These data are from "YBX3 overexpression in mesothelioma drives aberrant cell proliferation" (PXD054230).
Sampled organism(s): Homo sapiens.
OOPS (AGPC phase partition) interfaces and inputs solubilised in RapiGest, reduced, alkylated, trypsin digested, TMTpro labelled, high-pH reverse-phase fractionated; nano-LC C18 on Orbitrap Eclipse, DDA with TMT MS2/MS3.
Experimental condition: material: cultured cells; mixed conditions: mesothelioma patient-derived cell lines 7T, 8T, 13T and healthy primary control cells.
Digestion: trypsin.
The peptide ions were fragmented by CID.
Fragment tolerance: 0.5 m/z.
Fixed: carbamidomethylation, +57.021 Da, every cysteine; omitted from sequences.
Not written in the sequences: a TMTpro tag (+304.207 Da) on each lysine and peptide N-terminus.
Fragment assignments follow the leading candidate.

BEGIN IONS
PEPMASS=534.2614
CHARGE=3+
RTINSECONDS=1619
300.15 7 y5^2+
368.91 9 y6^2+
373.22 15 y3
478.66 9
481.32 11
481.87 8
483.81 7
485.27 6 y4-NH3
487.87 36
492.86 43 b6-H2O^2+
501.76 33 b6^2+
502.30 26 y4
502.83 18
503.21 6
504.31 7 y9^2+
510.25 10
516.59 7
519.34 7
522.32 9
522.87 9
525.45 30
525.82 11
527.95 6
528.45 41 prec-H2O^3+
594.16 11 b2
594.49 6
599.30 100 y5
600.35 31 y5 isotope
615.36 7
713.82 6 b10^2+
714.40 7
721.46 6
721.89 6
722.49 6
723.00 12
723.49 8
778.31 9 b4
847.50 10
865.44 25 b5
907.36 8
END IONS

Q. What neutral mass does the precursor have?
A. The value is 1599.762 Da, the product of (m/z − 1.00728) and 3.

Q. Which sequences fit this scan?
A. ECPSSHPEPTR, very strong

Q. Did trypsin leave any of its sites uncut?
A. The peptide contains none.